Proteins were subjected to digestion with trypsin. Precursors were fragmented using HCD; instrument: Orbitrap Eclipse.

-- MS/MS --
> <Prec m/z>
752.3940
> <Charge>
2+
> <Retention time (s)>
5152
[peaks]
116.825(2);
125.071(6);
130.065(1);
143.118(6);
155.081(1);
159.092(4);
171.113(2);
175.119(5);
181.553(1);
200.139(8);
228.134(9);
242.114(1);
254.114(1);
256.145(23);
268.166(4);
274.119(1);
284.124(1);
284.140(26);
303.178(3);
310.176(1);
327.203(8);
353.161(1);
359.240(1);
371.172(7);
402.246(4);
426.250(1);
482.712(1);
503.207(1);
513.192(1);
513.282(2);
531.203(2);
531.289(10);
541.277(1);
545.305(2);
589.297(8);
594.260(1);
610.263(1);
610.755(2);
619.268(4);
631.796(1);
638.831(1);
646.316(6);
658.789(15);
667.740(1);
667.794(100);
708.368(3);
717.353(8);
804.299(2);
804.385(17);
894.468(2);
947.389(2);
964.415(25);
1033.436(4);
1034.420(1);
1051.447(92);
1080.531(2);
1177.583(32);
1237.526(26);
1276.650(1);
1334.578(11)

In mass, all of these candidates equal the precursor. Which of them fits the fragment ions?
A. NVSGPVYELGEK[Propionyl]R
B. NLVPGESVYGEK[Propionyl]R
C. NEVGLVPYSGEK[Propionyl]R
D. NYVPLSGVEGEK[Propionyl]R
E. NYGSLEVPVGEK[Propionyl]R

B: NLVPGESVYGEK[Propionyl]R. A count of matched b and y ions gives 4 for A, 12 for B, 3 for C, 3 for D and 3 for E.

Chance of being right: 0.90
Fragment assignments: 175.119 [y1]; 200.139 [a2]; 228.134 [b2]; 310.176 [b3-NH3]; 327.203 [b3]; 359.240 [y2]; 545.305 [y4]; 589.297 [y10++]; 638.831 [y11++]; 708.368 [y5]; 894.468 [y7]; 1080.531 [y9]; 1177.583 [y10]; 1276.650 [y11]